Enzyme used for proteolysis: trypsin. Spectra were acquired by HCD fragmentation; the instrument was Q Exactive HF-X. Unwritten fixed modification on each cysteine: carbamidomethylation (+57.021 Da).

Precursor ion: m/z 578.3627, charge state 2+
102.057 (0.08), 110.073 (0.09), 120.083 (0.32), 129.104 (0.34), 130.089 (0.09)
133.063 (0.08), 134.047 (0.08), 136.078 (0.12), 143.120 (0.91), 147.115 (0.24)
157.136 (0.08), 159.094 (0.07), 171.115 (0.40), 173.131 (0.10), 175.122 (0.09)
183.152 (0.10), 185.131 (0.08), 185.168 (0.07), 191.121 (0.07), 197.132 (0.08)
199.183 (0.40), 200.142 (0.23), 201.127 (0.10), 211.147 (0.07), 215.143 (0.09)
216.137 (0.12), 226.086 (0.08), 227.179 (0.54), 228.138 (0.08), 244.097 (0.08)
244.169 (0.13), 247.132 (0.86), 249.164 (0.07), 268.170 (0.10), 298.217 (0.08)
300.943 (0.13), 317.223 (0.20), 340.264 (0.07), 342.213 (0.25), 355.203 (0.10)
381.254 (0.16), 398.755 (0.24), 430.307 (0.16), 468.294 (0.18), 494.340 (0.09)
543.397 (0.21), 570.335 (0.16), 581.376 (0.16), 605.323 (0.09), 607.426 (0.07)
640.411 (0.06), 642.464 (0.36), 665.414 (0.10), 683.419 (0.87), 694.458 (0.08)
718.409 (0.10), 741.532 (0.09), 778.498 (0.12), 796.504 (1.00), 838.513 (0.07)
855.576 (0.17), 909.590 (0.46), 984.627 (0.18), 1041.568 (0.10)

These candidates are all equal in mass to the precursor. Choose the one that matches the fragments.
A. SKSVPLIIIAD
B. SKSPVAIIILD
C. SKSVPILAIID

Answer: B, SKSPVAIIILD. In terms of matched b and y ions, the counts are 2 for A, 9 for B and 6 for C.

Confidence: 99%
Fragment ions:
134.047 y1+
247.132 y2+
216.137 b2+
570.335 b6+
683.419 b7+
342.213 b7++
796.504 b8+
398.755 b8++
909.590 b9+
665.414 b7-H2O+
778.498 b8-H2O+
268.170 internal PVA
298.217 internal AII
340.264 internal III
355.203 internal SPVA
381.254 internal PVAI
494.340 internal PVAII
607.426 internal PVAIII